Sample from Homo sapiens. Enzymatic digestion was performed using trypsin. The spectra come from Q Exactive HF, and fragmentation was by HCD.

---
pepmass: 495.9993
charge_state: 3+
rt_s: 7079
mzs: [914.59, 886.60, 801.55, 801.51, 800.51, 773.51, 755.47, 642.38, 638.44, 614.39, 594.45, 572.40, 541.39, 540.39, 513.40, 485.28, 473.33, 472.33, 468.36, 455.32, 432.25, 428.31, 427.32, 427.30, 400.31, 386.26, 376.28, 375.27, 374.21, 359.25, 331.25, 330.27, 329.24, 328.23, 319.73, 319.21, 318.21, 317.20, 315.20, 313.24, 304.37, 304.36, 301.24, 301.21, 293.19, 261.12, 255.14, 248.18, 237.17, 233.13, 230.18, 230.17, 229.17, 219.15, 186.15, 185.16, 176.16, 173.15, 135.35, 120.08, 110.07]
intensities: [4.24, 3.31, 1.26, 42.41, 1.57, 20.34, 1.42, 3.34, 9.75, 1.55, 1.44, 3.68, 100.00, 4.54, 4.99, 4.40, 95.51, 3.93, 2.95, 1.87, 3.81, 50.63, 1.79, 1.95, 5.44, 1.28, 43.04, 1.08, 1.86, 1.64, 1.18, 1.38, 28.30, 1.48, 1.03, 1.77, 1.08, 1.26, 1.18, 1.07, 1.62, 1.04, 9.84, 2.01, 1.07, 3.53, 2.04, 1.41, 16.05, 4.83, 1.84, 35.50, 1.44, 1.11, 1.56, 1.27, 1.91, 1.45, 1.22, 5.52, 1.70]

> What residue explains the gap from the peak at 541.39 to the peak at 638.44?
For a gap of 97.05, the match is proline (P), with residue mass 97.05.

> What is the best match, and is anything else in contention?
(+229.16)-VVLPYLVPK(+229.16) (99%)

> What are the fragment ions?
y1: 376.28
y2: 473.33
y2++: 237.17
y3: 572.40
b1: 329.24
b2: 428.31
b3: 541.39
b4: 638.44
b5: 801.51
b6: 914.59
y1-NH3: 359.25
y2-H2O: 455.32
a1: 301.24
a2: 400.31
a3: 513.40
a5: 773.51
a6: 886.60
int PY-CO: 233.13
int PY: 261.12
int LPY: 374.21
intact tag: 230.17

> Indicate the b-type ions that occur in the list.
b1, b2, b3, b4, b5 and b6.

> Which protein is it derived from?
Stalled ribosome sensor GCN1 (GCN1, Q92616), residues 2075 to 2083.

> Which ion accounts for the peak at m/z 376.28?
The signal at m/z 376.28 corresponds to y1, namely the last residue (K), charge 1+.

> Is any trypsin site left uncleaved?
Count: 0.